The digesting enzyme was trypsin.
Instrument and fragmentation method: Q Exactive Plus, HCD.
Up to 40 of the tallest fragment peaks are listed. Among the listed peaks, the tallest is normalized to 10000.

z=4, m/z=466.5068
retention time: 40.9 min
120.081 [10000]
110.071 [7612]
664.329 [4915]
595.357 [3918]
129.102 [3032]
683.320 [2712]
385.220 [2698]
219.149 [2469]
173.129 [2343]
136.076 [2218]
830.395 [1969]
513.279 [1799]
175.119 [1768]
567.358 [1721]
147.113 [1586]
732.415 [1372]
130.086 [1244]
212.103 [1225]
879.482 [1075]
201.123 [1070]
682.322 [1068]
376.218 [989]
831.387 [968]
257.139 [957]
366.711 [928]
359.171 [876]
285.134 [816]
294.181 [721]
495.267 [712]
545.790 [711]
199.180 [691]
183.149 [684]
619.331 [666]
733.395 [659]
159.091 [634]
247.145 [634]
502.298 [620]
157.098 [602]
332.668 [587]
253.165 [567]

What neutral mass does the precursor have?
The m/z less the proton mass (1.00728), all multiplied by 4, is 1861.998 Da.

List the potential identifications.
IRDPIHFPNFIHTQK
Chance of being right: 0.99
Competing matches: none in contention

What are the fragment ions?
110.071 -> Imm-H, 120.081 -> Imm-F, 129.102 -> y1-H2O, 130.086 -> y1-NH3, 147.113 -> y1, 212.103 -> internal-PN, 253.165 -> b2-NH3, 257.139 -> y4++, 285.134 -> internal-HF, 359.171 -> internal-FPN, 366.711 -> b6++, 376.218 -> y3, 385.220 -> b3, 495.267 -> y4-H2O, 513.279 -> y4, 545.790 -> b9++, 567.358 -> a5, 595.357 -> b5, 619.331 -> b10++, 732.415 -> b6, 879.482 -> b7

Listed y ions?
y1, y3 and y4.

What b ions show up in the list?
b3, b5, b6, b7, b9 and b10.